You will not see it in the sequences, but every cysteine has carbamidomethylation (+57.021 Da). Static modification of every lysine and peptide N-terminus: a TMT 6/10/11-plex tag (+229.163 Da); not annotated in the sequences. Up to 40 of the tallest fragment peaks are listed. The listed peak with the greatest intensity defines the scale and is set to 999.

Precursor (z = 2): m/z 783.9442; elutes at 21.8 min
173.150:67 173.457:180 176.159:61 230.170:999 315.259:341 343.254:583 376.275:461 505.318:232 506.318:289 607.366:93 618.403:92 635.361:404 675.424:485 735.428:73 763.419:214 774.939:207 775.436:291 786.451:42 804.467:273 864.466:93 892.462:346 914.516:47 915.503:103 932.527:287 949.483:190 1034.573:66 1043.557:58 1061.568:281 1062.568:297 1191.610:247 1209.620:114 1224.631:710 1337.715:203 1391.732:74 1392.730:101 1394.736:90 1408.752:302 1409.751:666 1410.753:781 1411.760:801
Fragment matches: y1+ +K (376.275), y2+ +E (505.318), y3+ +L (618.403), y4+ +G (675.424), y5+ +E (804.467), y6+ +Q (932.527), y7+ +E (1061.568), y8+ +Y (1224.631), b1+ +I (343.254), b2+ +Y (506.318), b3+ +E (635.361), b4+ +Q (763.419), b5+ +E (892.462), b6+ +G (949.483), b7+ +L (1062.568), b8+ +E (1191.610), y5-H2O+ (786.451), y6-H2O+ (914.516), y6-NH3+ (915.503), y7-H2O+ (1043.557), a1+ (315.259), a3+ (607.366), a4+ (735.428), a5+ (864.466), a7+ (1034.573), prec-H2O++ (774.939), prec-NH3++ (775.436), whole tag (230.170)
Sequence: IYEQEGLEK 0.99
Intensity explained: 69%; Cleavages seen: 8 of 8; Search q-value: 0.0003; Organism: Homo sapiens; Neutral mass: 1565.874 Da; Residues the ladder does not order: none

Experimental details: This sample is of Homo sapiens origin. Recorded for this sample: material: sperm from semen; clinical group: normal. Digestion was done with trypsin. Acquired on Orbitrap Fusion with HCD.